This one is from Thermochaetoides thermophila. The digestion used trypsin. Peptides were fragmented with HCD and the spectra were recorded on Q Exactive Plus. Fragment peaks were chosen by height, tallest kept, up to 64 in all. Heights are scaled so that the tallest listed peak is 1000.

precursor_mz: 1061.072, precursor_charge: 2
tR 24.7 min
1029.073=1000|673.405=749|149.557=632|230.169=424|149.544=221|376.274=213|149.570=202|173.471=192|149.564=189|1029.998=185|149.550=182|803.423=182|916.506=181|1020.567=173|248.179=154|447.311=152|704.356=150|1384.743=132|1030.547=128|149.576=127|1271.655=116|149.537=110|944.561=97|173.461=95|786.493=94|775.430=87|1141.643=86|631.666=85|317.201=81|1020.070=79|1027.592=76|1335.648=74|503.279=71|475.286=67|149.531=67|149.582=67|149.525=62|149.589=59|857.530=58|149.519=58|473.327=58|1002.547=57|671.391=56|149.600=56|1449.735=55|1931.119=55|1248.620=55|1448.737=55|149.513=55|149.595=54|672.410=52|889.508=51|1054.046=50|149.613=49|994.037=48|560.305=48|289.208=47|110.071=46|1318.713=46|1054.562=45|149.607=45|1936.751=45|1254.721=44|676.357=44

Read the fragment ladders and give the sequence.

The precursor m/z of 1061.072 at charge 2+ translates to a neutral mass of 2120.129 Da.

Start at 19.018 (water plus a proton) and follow the y series from the C-terminus:
y1 376.274: +357.256 = K(+229.16)
y2 447.311: +71.037 = A
y4 673.405: +226.094 = a gap consistent with E + P
y5 786.493: +113.088 = L/I
y6 857.530: +71.037 = A
y7 944.561: +87.031 = S
y? 1318.713: +374.152 = a gap that this step does not resolve
Last y ion to whole peptide (MH+): 802.42 = a gap that this step does not resolve

Reading the b ions from the N-terminus, with a proton (1.007) as the start:
b1 317.201: +316.194 = S with the terminal +229.16
b2 503.279: +186.078 = W
b3 560.305: +57.026 = G
b5 704.356: +144.051 = a gap consistent with G + S
b6 803.423: +99.067 = V
b7 916.506: +113.083 = L/I
b8 1030.547: +114.041 = N
b? 1335.648: +305.101 = a gap that this step does not resolve
b? 1448.737: +113.089 = L/I

Between the cleavages of b 1030.547 and y 944.561, by the precursor mass: 147.04 = M(+15.99)

That gives [TMT6plex]-SWG[144.051 Da]VLNM[Oxidation]SAL[226.094 Da]AK[TMT6plex]; these steps do not settle the rest. L is written for L/I.

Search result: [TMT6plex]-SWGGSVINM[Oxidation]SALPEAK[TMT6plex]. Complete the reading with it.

GS accounts for the 144.051 gap (calc. 144.053).
PE accounts for the 226.094 gap (calc. 226.095).
Total: 2120.134 Da calculated, 2120.129 Da from the precursor.

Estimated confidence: 0.99
Marked peaks: parent-CH4SO²⁺ 1029.07 | y(4) 673.41 | tag ion 230.17 | y(1) 376.27 | b(6) 803.42 | b(7) 916.51 | y(2) 447.31 | b(5) 704.36 | b(12)-CH4SO 1384.74 | b(8) 1030.55 | b(11)-CH4SO 1271.66 | y(7) 944.56 | y(5) 786.49 | a(6) 775.43 | y(9)-CH4SO 1141.64 | b(1) 317.20 | y(8)-CH4SO 1027.59 | b(11) 1335.65 | b(2) 503.28 | a(2) 475.29 | y(6) 857.53 | a(8) 1002.55 | b(12) isotope 1449.74 | b(12) 1448.74 | b(3) 560.31 | a(1) 289.21 | y(10) 1318.71 | y(10)-CH4SO 1254.72 | a(5) 676.36